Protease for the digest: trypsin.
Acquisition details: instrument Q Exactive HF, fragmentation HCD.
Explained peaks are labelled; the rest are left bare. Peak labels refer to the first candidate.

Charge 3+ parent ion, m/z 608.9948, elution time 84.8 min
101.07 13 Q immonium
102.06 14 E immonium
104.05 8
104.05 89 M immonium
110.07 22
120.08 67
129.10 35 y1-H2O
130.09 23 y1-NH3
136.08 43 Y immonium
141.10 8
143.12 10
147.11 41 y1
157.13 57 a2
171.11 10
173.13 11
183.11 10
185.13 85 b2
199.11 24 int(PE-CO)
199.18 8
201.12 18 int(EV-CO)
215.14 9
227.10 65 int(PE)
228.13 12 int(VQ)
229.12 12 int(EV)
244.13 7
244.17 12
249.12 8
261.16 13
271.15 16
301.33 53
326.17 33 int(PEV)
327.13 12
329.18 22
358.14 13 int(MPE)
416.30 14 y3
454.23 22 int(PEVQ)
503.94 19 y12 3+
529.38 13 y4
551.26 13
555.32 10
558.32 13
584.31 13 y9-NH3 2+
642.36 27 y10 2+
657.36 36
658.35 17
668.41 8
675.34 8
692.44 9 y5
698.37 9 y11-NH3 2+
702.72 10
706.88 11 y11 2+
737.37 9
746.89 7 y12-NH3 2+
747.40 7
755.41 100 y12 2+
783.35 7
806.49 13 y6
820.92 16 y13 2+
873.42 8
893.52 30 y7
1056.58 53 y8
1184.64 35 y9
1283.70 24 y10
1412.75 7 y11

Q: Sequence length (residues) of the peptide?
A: Number of residues: 15.

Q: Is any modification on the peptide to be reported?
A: No, there is none to report.

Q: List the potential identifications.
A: {"LAMPEVQYSNYLLRK": "99%"}